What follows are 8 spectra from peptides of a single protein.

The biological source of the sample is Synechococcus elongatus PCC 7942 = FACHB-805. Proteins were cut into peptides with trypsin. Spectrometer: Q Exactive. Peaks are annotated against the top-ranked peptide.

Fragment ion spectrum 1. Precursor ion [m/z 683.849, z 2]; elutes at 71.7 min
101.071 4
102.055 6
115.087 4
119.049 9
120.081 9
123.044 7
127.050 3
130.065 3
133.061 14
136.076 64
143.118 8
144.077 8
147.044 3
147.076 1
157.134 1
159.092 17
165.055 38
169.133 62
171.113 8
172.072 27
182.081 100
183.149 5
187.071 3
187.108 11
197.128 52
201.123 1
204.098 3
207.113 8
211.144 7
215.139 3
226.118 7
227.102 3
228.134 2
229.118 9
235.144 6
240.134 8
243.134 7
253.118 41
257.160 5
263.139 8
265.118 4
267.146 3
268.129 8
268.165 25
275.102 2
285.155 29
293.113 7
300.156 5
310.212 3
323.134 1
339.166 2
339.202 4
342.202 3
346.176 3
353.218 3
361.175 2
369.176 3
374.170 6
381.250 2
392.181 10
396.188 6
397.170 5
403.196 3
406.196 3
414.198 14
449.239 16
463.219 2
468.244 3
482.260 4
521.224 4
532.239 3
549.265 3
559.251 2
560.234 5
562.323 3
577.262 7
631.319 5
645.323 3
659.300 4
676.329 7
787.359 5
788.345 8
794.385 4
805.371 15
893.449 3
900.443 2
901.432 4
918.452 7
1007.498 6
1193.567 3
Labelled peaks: y1 at 182.081; imm(Y) at 136.076; int PV-CO at 169.133; int PV at 197.128; y2 at 253.118; b3 at 285.155; b2 at 172.072; int PVA at 268.165; y4 at 449.239; b7 at 805.371; b4 at 414.198; int EYV at 392.181; int VE at 229.118; int GI-CO at 143.118; int GI at 171.113; a2 at 144.077; int YV at 263.139; b7-NH3 at 788.345; b3-NH3 at 268.129; b5 at 577.262; b6 at 676.329; int EY at 293.113; int LP at 211.144; b8 at 918.452; int IE at 243.134; imm(E) at 102.055; int EYV-H2O at 374.170; b4-H2O at 396.188; int YV-CO at 235.144; b7-H2O at 787.359; a3 at 257.160; int LP-CO at 183.149; b5-NH3 at 560.234; b4-NH3 at 397.170; int GIE at 300.156; b8-NH3 at 901.432; b6-NH3 at 659.300; int EYVE at 521.224; int EY-CO at 265.118; int LPV at 310.212; b3-H2O at 267.146; int VEL at 342.202; a5 at 549.265; int IE-CO at 215.139; y5 at 562.323; int IEY at 406.196; int GIEY at 463.219; int EY-H2O at 275.102; b8-H2O at 900.443; int LPVA at 381.250; b5-H2O at 559.251; int VE-CO at 201.123
Candidate: NGIEYVELPVAY (99%)

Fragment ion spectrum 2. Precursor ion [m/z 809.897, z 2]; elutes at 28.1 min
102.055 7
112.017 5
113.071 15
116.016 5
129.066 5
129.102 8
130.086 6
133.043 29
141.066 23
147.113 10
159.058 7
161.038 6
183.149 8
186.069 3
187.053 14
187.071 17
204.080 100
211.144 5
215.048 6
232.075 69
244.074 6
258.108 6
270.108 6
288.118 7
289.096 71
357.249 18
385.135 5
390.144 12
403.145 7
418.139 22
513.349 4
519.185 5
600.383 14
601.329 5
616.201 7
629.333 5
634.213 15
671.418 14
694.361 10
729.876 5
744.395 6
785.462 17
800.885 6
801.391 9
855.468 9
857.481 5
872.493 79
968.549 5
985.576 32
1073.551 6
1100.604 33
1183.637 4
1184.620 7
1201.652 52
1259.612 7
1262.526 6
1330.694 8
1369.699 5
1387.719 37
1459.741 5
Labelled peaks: a2 at 204.080; y8 at 872.493; b3 at 289.096; b2 at 232.075; y11 at 1201.652; y13 at 1387.719; y10 at 1100.604; y9 at 985.576; a1 at 133.043; b4 at 418.139; y3 at 357.249; y7 at 785.462; int GE at 187.071; b6 at 634.213; y5 at 600.383; y6 at 671.418; a4 at 390.144; y1 at 147.113; y13(2+) at 694.361; precursor-H2O(2+) M+1 at 801.391; y8-NH3 at 855.468; y12 at 1330.694; int PI-CO at 183.149; y1-H2O at 129.102; b6-H2O at 616.201; int GETD at 403.145; y11-NH3 at 1184.620; imm(E) at 102.055; int GET at 288.118; precursor-H2O(2+) at 800.885; int GET-H2O at 270.108; int AGE at 258.108; y1-NH3 at 130.086; y9-NH3 at 968.549; y14(2+) at 729.876; y13-H2O at 1369.699; y11(2+) at 601.329; b5 at 519.185; int PI at 211.144; int AG at 129.066; y11-H2O at 1183.637; y4 at 513.349
Candidate: C[+57.0215]AGETDISNASRPIK (99%)

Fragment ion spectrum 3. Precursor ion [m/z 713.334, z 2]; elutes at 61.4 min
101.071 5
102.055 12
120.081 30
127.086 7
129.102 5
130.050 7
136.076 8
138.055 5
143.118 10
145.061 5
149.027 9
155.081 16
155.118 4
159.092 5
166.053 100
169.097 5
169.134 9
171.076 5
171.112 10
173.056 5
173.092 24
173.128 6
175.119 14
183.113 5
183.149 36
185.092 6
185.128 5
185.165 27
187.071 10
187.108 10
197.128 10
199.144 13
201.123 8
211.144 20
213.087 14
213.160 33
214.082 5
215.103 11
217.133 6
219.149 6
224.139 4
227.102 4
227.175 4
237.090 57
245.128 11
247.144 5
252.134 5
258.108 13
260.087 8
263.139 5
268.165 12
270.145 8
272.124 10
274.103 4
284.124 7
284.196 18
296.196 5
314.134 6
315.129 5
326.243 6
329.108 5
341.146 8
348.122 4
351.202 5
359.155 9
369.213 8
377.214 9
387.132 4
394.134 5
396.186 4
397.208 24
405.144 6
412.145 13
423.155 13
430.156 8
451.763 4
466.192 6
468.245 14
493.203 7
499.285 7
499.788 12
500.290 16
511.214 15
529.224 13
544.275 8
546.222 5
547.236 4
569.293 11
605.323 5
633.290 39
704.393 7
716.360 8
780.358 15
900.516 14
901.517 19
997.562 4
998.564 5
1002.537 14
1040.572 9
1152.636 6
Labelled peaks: y1 at 166.053; y2 at 237.090; y6 at 633.290; imm(F) at 120.081; y2-CH4SO at 173.092; int PIGE at 397.208; y7 at 780.358; int PIGEA at 468.245; b6-H2O at 529.224; y4 at 423.155; int GEA at 258.108; int PIG at 268.165; imm(E) at 102.055; y6-CH4SO at 569.293; b2 at 215.103; a2 at 187.108; b3 at 272.124; b4 at 359.155; b4-H2O at 341.146; int DGS at 260.087; y7-CH4SO at 716.360; y4-H2O at 405.144; y3-H2O at 348.122; b6 at 547.236
Candidate: VDGSSTVFPIGEAM[+15.9949] (99%)

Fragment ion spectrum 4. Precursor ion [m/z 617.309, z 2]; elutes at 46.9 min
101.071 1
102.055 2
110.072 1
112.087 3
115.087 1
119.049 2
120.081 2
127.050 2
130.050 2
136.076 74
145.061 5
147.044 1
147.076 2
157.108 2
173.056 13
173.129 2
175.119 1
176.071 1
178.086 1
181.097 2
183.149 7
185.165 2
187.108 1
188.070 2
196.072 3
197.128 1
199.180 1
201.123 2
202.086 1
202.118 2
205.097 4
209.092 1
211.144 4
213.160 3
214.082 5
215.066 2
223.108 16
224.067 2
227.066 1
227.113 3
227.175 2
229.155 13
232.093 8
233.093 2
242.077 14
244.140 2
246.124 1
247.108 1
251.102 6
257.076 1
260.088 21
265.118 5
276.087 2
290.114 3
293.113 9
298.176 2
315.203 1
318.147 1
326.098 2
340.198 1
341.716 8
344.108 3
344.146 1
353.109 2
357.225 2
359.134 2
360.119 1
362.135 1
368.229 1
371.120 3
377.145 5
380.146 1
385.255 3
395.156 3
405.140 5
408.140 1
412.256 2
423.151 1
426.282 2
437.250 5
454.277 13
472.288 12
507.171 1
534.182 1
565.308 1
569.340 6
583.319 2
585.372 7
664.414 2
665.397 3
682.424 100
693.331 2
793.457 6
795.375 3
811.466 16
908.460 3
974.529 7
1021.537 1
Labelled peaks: y6 at 682.424; imm(Y) at 136.076; b3 at 260.088; int SY-CO at 223.108; y7 at 811.466; b3-H2O at 242.077; y4-H2O at 454.277; y2 at 229.155; b2 at 173.056; y4 at 472.288; int YE at 293.113; a3 at 232.093; y6(2+) at 341.716; y5 at 585.372; y8 at 974.529; y7-H2O at 793.457; int SY at 251.102; b4-H2O at 405.140; int YE-CO at 265.118; a2 at 145.061; y2-H2O at 211.144; y6-NH3 at 665.397; y3 at 385.255; a4 at 395.156; imm(R-NH3) at 112.087; imm(E) at 102.055; int PLS at 298.176; int LS at 201.123; y6-H2O at 664.414; int LS-CO at 173.129; int SY-H2O at 233.093; int SR at 244.140; int LSR at 357.225; y3-NH3 at 368.229; b4 at 423.151; b5-H2O at 534.182; int SYE-H2O at 362.135; int SYE at 380.146
Candidate: DGSYEPLSRPL (99%)

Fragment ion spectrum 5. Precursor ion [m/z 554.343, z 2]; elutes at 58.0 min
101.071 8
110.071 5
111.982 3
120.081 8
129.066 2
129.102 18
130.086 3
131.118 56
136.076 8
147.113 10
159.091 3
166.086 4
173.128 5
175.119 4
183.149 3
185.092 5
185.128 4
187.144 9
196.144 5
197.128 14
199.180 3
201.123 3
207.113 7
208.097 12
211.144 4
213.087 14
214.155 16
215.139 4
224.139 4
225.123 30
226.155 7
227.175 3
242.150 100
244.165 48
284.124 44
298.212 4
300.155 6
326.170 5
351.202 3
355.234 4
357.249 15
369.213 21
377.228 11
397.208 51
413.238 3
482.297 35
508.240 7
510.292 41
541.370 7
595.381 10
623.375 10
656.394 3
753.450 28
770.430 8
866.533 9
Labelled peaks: b2 at 242.150; int LPDA at 397.208; y2 at 244.165; int PDA at 284.124; int PDALL at 510.292; b2-NH3 at 225.123; y7 at 753.450; y1-H2O at 129.102; a2 at 214.155; y3 at 357.249; y7(2+) at 377.228; y1 at 147.113; y8 at 866.533; imm(Q) at 101.071; y5 at 541.370; y2-H2O at 226.155; int DAL at 300.155; int LPD at 326.170; b3 at 355.234; b2-H2O at 224.139; int ALL at 298.212; y6 at 656.394; int DALL at 413.238; y1-NH3 at 130.086
Candidate: IQLPDALLPK (99%)

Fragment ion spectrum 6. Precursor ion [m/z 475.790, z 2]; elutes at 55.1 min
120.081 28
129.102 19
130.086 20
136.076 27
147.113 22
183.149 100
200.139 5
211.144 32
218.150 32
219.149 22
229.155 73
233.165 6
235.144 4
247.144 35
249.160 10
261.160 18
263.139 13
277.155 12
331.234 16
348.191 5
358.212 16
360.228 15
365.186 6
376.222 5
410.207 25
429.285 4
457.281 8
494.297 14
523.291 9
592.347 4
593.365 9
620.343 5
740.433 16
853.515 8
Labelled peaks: a2 at 183.149; int FV at 247.144; y2 at 218.150; b2 at 211.144; imm(F) at 120.081; imm(Y) at 136.076; int FVY at 410.207; y1 at 147.113; int FV-CO at 219.149; y1-NH3 at 130.086; y1-H2O at 129.102; int LF at 261.160; b3 at 358.212; y3 at 331.234; y6 at 740.433; int LFV at 360.228; y4 at 494.297; int VY at 263.139; int YI at 277.155; int YI-CO at 249.160; y5 at 593.365; int LFVY at 523.291; y7 at 853.515; b4 at 457.281; int LF-CO at 233.165; int VYI at 376.222; b5 at 620.343; int YIA at 348.191; y2-H2O at 200.139; a5 at 592.347; int VY-CO at 235.144; a4 at 429.285
Candidate: PLFVYIAK (99%)

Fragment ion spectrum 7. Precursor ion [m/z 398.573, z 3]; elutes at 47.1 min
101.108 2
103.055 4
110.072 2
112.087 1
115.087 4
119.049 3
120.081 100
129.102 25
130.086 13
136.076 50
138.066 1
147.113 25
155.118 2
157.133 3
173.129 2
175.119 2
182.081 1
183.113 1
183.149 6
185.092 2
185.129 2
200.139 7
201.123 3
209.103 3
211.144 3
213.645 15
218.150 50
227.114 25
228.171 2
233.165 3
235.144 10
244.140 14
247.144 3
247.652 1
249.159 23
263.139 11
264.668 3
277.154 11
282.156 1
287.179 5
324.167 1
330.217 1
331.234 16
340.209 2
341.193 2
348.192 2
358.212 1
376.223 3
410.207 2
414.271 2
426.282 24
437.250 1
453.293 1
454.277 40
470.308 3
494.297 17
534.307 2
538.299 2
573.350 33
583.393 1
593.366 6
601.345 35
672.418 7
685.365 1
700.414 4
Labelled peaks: imm(F) at 120.081; imm(Y) at 136.076; y2 at 218.150; b4 at 454.277; b5 at 601.345; a5 at 573.350; y1 at 147.113; b2-NH3 at 227.114; y1-H2O at 129.102; a4 at 426.282; int YI-CO at 249.159; y4 at 494.297; y3 at 331.234; b2 at 244.140; y1-NH3 at 130.086; int YI at 277.154; int VY at 263.139; int VY-CO at 235.144; y2-H2O at 200.139; a6 at 672.418; y5 at 593.366; int PL-CO at 183.149; b6 at 700.414; int IA-CO at 157.133; y2-NH3 at 201.123; int FV at 247.144; int PL at 211.144; int VYI at 376.223; b3 at 341.193; int IA at 185.129; imm(K) at 101.108; int YIA at 348.192; int FVY at 410.207; y4(2+) at 247.652; imm(R-NH3) at 112.087; b3-NH3 at 324.167; b4-NH3 at 437.250; int PLF at 358.212
Candidate: SRPLFVYIAK (99%)

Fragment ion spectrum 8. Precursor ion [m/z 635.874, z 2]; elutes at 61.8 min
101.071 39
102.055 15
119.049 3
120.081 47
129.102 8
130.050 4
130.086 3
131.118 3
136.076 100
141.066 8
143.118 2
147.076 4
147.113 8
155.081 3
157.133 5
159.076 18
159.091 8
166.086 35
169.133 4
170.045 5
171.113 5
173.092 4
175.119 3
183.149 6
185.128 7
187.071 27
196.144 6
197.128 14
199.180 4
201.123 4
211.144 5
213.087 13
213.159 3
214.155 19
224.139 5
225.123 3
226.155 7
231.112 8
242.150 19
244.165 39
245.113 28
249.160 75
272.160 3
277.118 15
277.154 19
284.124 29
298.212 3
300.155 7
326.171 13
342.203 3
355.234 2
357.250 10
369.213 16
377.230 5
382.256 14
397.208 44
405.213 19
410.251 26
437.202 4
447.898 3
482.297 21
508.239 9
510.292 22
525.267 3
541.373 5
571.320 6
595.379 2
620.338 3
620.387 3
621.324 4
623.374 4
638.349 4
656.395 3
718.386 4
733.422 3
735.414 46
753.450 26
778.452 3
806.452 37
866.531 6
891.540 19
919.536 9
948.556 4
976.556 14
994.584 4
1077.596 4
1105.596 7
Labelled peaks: imm(Y) at 136.076; a2 at 249.160; int LPDA at 397.208; y2 at 244.165; imm(Q) at 101.071; int PDA at 284.124; y7 at 753.450; int PDALL at 510.292; b2 at 277.154; b3 at 405.213; int LPD at 326.171; y3 at 357.250; y1-H2O at 129.102; y1 at 147.113; int DAL at 300.155; y2-H2O at 226.155; y8 at 866.531; y7(2+) at 377.230; y5 at 541.373; y9 at 994.584; y6 at 656.395; y1-NH3 at 130.086; int ALL at 298.212; int IQL at 355.234
Candidate: YIQLPDALLPK (99%)

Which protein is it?
Phosphate-binding protein (Synpcc7942_2444, Q31KE5).

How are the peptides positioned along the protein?
VDGSSTVFPIGEAM (43-56), CAGETDISNASRPIK (84-98), NGIEYVELPVAY (108-119), DGSYEPLSRPL (254-264), SRPLFVYIAK (261-270), PLFVYIAK (263-270), YIQLPDALLPK (299-309), IQLPDALLPK (300-309).

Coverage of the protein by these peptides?
20% of the sequence (69 out of 337 residues).